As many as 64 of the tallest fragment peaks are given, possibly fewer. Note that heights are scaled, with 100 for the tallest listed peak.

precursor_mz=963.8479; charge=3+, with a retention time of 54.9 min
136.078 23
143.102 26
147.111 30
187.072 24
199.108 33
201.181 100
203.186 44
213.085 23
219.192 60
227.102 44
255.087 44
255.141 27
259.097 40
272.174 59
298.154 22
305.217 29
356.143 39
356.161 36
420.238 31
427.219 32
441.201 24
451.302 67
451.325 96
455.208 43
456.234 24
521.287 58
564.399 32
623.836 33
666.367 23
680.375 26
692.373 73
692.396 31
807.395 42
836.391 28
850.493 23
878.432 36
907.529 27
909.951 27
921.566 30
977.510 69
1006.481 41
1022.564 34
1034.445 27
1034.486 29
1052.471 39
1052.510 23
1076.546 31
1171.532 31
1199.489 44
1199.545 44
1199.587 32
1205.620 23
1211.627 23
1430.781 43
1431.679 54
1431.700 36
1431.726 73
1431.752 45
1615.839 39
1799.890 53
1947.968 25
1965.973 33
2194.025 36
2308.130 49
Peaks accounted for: y1+ +K(+304.21) (451.325), b1+ +(+304.21)-D (420.238), b3+ +VF (666.367), b6+ +AGI (907.529), b7+ +D (1022.564), y15-NH3+ (1965.973), intact tag (305.217)
Top candidate: (+304.21)-DVFAGIDPNLDAQVEFGAFQK(+304.21) (90%)
PTMs: an iTRAQ 8-plex tag on the N-terminus and an iTRAQ 8-plex tag on K21 | Chemical formula: C118[13C]14H201N31[15N]2O39 | Theoretical neutral mass: 2888.5170 Da | Precursor mass error: +1.7 ppm | Cleavages seen: 5 of 20 | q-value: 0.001 | From protein: Photosystem II CP47 reaction center protein (Ahy_A02g008539, A0A445EEL4) | Protein positions: 119-139 | Neutral mass: 2888.522 Da | Order not fixed by the main ion series: V2-F3, A4-I6, P8-Q20

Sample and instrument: Taxon: Arachis hypogaea. Experimental condition: run type: fraction series; material: shell; extract: high-pH reversed-phase peptide fraction; itraq channels: mixed treatment conditions. The digesting enzyme was trypsin. Data acquired on TripleTOF 5600.